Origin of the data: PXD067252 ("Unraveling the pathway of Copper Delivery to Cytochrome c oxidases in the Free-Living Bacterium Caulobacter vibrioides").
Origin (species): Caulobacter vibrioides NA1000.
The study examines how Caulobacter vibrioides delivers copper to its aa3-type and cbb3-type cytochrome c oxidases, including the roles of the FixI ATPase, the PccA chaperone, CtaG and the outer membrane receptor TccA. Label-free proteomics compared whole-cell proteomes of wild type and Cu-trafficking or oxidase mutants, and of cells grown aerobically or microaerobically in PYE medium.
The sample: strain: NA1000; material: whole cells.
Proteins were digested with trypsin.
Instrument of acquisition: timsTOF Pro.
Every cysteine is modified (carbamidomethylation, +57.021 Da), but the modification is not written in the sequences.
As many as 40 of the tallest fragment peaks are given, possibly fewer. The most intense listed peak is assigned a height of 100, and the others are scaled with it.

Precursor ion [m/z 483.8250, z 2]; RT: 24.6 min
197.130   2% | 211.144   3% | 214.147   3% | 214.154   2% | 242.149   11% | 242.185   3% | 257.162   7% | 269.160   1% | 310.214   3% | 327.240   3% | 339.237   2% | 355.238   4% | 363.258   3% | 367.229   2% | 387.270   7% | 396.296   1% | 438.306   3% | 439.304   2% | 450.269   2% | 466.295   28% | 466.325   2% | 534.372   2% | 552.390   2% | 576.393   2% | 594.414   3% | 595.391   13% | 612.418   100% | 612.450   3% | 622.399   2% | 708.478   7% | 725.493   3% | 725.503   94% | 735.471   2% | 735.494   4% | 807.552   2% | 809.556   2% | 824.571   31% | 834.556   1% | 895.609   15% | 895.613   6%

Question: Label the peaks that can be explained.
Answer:
ion	m/z
y3 +IVR	387.270
y5 +KP	612.418
y6 +L	725.503
y6^2+	363.258
y7 +V	824.571
y8 +A	895.609
b3 +AAV	242.149
b4 +L	355.238
y2-NH3	257.162
y5-NH3	595.391
y6-NH3	708.478
y7-NH3	807.552
b5-NH3	466.295
a3	214.154
a4	327.240
int PI	211.144
int LK	242.185
int PIV	310.214
int LKP	339.237
int VLKP	438.306

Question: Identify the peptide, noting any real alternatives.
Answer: AAVLKPIVR, probability 0.98

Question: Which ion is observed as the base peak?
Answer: m/z 612.418 is y5: the last 5 residues (KPIVR), charge 1+.

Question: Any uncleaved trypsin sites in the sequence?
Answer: It has none.